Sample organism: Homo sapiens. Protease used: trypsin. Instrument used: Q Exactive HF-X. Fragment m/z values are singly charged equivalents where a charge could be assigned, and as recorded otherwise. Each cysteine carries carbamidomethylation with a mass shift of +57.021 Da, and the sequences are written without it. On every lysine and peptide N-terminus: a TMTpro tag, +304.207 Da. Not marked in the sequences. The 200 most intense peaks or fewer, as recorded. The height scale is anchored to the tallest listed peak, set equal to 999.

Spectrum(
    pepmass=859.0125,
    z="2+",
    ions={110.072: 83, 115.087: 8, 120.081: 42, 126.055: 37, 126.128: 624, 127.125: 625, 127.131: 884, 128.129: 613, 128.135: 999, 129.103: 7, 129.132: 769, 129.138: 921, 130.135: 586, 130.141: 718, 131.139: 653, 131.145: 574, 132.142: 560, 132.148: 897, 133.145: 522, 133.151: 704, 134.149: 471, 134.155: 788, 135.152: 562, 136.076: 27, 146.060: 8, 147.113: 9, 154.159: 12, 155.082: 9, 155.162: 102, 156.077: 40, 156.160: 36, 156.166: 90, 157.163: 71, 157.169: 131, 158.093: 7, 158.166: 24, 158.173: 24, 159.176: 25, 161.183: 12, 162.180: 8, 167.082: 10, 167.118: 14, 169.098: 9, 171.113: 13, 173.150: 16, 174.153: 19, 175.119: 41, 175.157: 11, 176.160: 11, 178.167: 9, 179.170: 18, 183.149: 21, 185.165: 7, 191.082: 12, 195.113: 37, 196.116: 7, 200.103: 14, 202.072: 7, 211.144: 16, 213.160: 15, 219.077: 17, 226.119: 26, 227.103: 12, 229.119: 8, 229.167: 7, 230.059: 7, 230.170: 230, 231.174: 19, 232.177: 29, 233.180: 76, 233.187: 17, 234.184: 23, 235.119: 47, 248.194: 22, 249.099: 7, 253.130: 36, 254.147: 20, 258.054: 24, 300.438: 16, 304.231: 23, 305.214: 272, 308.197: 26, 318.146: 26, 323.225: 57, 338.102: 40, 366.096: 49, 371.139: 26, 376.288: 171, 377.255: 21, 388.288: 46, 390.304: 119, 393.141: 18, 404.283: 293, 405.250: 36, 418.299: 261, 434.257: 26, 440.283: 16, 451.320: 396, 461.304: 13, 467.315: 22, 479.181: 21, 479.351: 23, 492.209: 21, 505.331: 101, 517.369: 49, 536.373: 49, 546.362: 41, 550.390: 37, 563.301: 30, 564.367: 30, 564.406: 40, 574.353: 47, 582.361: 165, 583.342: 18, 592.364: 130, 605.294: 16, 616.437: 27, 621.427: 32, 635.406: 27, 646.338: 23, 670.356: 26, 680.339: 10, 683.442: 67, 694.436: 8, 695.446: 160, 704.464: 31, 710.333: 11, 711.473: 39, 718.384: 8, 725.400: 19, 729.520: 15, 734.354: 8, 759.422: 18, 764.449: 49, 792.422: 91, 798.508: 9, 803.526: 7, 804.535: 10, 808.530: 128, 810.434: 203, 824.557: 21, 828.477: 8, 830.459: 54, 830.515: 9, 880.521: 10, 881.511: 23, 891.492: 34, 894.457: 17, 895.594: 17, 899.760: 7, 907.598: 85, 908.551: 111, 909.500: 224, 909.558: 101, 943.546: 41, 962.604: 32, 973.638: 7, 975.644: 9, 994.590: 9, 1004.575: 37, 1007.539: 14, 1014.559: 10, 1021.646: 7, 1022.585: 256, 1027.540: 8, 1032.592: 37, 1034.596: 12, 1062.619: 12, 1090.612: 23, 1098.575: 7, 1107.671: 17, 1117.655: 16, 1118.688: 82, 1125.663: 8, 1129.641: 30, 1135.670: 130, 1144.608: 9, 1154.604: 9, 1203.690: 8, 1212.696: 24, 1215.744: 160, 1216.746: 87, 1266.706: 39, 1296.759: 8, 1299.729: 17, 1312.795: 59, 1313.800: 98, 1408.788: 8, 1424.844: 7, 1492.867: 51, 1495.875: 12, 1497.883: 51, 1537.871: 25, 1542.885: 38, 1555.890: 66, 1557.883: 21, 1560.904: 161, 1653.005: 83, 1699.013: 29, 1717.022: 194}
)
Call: LSSW[Dioxidation]VLLMK
Chance of being right: 0.90
Precursor error: -2.1 ppm
Share of listed intensity explained: 76%
Bond coverage: 8 of 8
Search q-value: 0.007
Protein: Alpha-1-antitrypsin (SERPINA1, P01009)
Protein positions: 259-267
Neutral mass: 1716.010 Da
Residues the ladder does not order: none
Assigned peaks: 128.135 reporter, 129.138 reporter, 132.148 reporter, 127.131 reporter, 134.155 reporter, 129.132 reporter, 130.141 reporter, 133.151 reporter, 131.139 reporter, 127.125 reporter, 126.128 reporter, 128.129 reporter, 130.135 reporter, 131.145 reporter, 135.152 reporter, 132.142 reporter, 133.145 reporter, 134.149 reporter, 451.320 y1+, 305.214 intact tag, 418.299 b1+, 1022.585 b6+, 909.500 b5+, 810.434 b4+, 1717.022 precursor+, 582.361 y2+, 695.446 y3+, 1135.670 b7+, 592.364 b3+, 808.530 y4+, 390.304 a1+, 505.331 b2+, 792.422 b4-H2O+, 907.598 y5+, 574.353 b3-H2O+, 1266.706 b8+, 1004.575 b6-H2O+, 891.492 b5-H2O+, 564.367 a3+, 1212.696 y7+, 881.511 a5+, 492.209 int. SSW[Dioxidation]V, 393.141 int. SSW[Dioxidation], 1299.729 y8+, 1107.671 a7+, 1117.655 b7-H2O+, 994.590 a6+, 1125.663 y6+